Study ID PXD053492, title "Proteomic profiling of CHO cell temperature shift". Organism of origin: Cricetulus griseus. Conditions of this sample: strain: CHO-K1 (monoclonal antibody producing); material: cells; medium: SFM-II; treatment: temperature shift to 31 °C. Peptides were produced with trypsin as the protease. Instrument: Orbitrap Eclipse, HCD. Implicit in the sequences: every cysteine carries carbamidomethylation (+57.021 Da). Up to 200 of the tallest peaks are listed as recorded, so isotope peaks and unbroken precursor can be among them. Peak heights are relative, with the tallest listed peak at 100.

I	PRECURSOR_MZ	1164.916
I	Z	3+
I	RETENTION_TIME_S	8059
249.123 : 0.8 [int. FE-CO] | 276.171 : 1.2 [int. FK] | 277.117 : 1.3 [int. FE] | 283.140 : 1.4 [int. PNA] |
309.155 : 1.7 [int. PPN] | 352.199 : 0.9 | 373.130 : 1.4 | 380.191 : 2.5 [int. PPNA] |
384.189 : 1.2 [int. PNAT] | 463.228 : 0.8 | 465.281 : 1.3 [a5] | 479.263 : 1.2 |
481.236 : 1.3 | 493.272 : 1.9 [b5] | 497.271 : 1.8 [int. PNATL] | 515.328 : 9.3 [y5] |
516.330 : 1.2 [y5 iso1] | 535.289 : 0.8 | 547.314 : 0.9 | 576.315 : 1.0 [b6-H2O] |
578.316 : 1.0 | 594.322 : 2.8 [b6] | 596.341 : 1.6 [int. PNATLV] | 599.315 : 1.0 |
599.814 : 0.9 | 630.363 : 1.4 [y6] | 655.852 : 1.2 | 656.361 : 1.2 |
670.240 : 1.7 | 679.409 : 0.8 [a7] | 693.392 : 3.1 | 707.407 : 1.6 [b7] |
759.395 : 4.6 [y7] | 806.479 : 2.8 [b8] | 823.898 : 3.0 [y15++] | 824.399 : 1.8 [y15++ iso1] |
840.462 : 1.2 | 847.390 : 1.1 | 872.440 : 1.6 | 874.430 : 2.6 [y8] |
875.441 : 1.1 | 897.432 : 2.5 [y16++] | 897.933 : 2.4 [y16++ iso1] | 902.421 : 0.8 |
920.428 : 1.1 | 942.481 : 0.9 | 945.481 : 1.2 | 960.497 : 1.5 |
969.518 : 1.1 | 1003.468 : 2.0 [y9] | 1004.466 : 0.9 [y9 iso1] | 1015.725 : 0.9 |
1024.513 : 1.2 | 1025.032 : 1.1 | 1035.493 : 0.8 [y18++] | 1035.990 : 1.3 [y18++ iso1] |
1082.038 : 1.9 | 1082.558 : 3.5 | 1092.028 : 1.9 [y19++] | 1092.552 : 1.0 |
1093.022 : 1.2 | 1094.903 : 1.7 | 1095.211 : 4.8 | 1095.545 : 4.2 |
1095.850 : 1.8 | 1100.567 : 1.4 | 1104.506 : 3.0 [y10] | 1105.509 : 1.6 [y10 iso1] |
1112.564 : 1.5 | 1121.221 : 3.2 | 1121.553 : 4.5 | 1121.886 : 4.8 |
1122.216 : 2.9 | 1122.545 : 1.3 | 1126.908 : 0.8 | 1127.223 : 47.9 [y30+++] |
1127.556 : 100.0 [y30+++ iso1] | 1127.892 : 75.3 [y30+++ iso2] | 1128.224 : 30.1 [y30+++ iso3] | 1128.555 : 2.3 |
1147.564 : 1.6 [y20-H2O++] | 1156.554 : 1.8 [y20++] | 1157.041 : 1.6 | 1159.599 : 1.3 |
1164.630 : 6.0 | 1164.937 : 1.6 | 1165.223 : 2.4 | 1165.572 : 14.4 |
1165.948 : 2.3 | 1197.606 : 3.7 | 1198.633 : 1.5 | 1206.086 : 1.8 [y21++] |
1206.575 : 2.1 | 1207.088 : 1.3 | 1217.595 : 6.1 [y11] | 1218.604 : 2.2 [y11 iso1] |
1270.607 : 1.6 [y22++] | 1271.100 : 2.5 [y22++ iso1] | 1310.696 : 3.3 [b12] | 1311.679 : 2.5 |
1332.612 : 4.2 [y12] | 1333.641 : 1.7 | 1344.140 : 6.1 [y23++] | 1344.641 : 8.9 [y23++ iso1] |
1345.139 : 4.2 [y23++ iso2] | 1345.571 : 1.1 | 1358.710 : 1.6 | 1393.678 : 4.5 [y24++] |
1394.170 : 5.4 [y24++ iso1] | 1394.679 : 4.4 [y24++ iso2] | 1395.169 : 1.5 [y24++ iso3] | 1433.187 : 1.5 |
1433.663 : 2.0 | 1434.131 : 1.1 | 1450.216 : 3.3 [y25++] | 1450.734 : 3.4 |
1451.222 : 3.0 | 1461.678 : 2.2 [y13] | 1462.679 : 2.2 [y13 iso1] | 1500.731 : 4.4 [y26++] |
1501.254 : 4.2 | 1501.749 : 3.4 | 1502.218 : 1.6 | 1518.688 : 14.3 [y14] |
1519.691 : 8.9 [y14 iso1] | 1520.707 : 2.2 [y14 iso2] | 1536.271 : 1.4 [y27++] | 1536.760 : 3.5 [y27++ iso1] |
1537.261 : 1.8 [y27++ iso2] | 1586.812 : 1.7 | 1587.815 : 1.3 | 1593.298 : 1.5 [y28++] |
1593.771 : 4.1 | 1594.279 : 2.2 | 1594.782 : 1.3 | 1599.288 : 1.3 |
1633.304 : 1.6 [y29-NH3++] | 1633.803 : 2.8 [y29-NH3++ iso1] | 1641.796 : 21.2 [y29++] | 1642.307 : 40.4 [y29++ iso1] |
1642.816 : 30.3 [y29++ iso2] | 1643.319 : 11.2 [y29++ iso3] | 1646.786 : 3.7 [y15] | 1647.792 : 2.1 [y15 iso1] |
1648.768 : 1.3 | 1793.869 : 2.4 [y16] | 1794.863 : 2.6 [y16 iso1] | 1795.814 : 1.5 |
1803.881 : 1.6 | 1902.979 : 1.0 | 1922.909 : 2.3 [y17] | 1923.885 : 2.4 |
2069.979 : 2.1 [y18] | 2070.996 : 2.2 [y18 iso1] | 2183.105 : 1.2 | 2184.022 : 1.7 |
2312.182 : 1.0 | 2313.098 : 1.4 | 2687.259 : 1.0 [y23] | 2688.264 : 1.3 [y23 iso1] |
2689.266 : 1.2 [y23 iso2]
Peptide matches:
1. IPPNATLVFEVELFEFKGEDLTEDEDGGIIR, 99%
Mods: none
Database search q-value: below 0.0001
Precursor neutral mass: 3491.726 Da